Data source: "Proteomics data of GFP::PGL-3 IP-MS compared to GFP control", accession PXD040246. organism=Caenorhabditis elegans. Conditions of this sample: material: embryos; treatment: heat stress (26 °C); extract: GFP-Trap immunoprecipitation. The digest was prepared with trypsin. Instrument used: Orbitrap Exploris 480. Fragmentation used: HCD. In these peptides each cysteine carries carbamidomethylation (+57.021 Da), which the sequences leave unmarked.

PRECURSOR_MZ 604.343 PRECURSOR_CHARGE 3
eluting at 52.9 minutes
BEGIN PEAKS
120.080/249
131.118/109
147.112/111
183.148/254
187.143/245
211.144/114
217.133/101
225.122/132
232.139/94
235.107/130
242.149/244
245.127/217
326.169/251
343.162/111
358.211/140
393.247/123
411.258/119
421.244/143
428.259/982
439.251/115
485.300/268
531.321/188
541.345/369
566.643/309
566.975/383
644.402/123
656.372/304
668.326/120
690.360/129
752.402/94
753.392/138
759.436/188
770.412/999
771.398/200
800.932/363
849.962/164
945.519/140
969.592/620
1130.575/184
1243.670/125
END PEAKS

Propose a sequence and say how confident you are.
IPPFILNEQDILDRK
Assignment confidence: 0.99

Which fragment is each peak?
mz,ion
120.080,imm F
147.112,y1
183.148,a2
211.144,b2
358.211,internal-PFI
531.321,y4
566.643,y14+++
566.975,y14+++ 13C
644.402,y5
752.402,y12++
759.436,y6
800.932,y13++
1130.575,y9
1243.670,y10